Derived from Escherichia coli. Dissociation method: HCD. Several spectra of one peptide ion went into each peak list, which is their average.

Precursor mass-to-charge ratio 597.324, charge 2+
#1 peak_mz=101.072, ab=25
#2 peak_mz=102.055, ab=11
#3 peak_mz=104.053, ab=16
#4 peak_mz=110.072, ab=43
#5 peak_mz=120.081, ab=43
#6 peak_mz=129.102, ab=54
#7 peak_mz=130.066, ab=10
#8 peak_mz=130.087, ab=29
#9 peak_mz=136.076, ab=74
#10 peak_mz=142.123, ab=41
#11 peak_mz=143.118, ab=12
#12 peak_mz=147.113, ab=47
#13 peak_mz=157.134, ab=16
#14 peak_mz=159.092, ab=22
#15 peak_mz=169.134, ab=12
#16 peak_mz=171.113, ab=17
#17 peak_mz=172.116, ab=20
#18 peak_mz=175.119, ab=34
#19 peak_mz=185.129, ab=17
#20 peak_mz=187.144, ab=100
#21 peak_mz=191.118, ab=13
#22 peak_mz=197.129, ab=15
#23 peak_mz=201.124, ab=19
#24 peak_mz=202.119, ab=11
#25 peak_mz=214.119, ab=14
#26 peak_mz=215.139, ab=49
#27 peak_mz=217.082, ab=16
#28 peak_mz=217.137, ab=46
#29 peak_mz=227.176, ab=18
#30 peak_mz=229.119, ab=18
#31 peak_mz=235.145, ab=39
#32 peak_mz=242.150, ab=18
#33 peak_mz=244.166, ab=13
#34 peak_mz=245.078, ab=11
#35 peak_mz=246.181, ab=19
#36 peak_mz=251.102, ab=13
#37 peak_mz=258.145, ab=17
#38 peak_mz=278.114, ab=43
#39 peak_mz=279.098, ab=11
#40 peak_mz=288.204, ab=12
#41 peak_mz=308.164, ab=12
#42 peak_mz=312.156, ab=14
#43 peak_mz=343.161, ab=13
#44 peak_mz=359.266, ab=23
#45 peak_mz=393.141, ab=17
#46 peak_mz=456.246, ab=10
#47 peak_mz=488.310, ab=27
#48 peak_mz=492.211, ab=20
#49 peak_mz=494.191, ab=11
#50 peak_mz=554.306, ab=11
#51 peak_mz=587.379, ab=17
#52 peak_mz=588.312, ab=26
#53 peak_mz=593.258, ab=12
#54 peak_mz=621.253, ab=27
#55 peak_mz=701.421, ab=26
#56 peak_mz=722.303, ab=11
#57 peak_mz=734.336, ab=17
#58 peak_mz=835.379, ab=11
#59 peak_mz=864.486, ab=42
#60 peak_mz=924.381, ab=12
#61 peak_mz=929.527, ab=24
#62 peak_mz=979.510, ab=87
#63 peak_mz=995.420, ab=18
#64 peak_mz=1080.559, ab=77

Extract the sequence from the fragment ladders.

With a charge of 2+, the precursor at m/z 597.324 amounts to 1192.633 Da as a neutral molecule.

y fragments, read from the C-terminus, starting with one water and one proton (19.018):
y1 147.113: +128.095 = K
y2 246.181: +99.068 = V
y3 359.266: +113.085 = L/I
y4 488.310: +129.044 = E
y5 587.379: +99.069 = V
y6 701.421: +114.042 = N
y7 864.486: +163.065 = Y
y8 979.510: +115.024 = D
y9 1080.559: +101.049 = T
Remainder from the last y ion to MH+: 113.08 = L/I

For the b series, read from the N-terminus and start from a proton (1.007):
b2 215.139: +214.132 = a gap, perhaps L/I + T
b? 835.379: +620.240 = a stretch that the mass alone does not identify
Step from the final b ion to the whole peptide (MH+ - H2O): 340.25 = a stretch that the mass alone does not identify

The match is ITDYNVELVK (calculated mass 1192.634 Da). The steps do not tell L from I, so the letters chosen there are not shown by the ladders.

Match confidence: 0.99
Fragment assignments: 102.055 immonium E; 129.102 y1-H2O; 130.087 y1-NH3; 136.076 immonium Y; 147.113 y1; 187.144 a2; 197.129 b2-H2O; 201.124 VE-CO internal; 214.119 NV internal; 215.139 b2; 217.082 TD internal; 229.119 VE internal; 246.181 y2; 251.102 DY-CO internal; 278.114 YN internal; 279.098 DY internal; 312.156 b3-H2O; 343.161 NVE internal; 359.266 y3; 393.141 DYN internal; 456.246 NVEL internal; 488.310 y4; 492.211 DYNV internal; 494.191 TDYN internal; 587.379 y5; 701.421 y6; 835.379 b7; 864.486 y7; 979.510 y8; 1080.559 y9